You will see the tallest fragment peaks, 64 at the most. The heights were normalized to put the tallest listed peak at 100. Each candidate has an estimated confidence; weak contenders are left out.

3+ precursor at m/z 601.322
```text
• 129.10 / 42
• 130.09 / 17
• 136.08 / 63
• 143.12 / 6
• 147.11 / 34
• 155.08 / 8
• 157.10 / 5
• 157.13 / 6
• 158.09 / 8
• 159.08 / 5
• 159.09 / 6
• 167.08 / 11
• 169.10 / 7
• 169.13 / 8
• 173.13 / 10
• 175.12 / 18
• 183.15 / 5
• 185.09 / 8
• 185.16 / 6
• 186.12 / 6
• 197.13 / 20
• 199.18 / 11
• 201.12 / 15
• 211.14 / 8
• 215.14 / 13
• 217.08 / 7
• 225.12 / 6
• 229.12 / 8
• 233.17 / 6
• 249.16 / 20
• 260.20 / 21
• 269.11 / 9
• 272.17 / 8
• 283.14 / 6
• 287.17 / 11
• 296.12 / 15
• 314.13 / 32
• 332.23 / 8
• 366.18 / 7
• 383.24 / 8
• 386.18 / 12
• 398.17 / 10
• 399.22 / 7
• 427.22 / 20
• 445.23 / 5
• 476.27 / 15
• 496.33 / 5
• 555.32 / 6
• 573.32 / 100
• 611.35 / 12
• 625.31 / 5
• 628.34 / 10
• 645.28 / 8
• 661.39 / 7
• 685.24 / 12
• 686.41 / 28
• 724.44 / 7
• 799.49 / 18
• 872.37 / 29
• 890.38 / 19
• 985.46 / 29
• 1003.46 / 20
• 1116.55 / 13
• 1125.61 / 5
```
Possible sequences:
1. TFHMQTGSLLLPSEIK (confident, 99%)
Mods: none; Formula: C81H132N20O24S; Monoisotopic mass: 1800.9444 Da; Matched intensity: 62%; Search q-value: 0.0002; Precursor neutral mass: 1800.944 Da; Order not fixed by the main ion series: T1-H3, M4-Q5, T6-S8, S13-E14
Labelled peaks: 573.32 is y5, 129.10 is y1-H2O, 147.11 is y1, 314.13 is int. PSE, 985.46 is b9-H2O, 872.37 is b8-H2O, 686.41 is y6, 260.20 is y2, 1003.46 is b9, 427.22 is int. LPSE, 890.38 is b8, 799.49 is y7, 130.09 is y1-NH3, 476.27 is y4, 201.12 is int. SL, 296.12 is int. PSE-H2O, 1116.55 is b10, 386.18 is b3, 167.08 is int. PS-H2O, 287.17 is y5++, 173.13 is int. SL-CO, 269.11 is int. HM, 211.14 is int. LP, 645.28 is b5, 185.09 is int. PS, 217.08 is int. SE, 555.32 is y5-H2O, 183.15 is int. LP-CO, 159.08 is int. TG, 157.10 is int. PS-CO

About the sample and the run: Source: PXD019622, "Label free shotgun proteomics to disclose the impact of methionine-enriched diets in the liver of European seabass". Species sampled: Dicentrarchus labrax. Experimental condition: material: liver; time: 85 days of feeding. The sample was digested using trypsin. Measurements were performed with Q Exactive as the instrument.